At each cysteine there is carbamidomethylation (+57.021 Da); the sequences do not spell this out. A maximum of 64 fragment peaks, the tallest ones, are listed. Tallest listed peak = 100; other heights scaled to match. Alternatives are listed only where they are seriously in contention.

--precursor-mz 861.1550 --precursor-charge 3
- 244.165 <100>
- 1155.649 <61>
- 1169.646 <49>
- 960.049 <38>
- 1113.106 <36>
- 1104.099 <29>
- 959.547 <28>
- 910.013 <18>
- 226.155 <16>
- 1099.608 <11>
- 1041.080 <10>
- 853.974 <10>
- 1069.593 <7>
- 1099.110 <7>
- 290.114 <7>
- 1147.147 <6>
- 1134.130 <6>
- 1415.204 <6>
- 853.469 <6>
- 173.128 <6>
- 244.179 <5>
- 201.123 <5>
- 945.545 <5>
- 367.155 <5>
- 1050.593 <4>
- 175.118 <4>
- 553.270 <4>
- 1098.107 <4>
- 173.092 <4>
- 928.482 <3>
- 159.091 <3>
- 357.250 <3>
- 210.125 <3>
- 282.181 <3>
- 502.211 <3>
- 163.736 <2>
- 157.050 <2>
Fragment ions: 244.165 [y2]; 1169.646 [b22²⁺]; 960.049 [b18²⁺ M+1]; 1113.106 [b21²⁺]; 1104.099 [b21-H2O²⁺]; 959.547 [b18²⁺]; 910.013 [b17²⁺]; 226.155 [y2-H2O]; 1041.080 [b19²⁺]; 853.974 [b16²⁺ M+1]; 1069.593 [b20²⁺]; 853.469 [b16²⁺]; 173.128 [a2]; 201.123 [b2]; 357.250 [y3]
Rank 1: TVGERGFLGLYRGLSVLVYGSIPK [strong, 90%]
Modified residues: none
Chemical formula: C120H193N31O32
Calculated mass: 2580.4428 Da
Backbone bonds with an ion: 8 of 23
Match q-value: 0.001
Species: Drosophila melanogaster
Neutral mass: 2580.443 Da
Order not fixed by the main ion series: T1-V2, G3-V16, P23-K24

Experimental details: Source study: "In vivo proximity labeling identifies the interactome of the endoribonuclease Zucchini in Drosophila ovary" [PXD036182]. The specimen is from Drosophila melanogaster. The protease used was trypsin. The instrument in this experiment was Orbitrap Eclipse; ions were fragmented by HCD.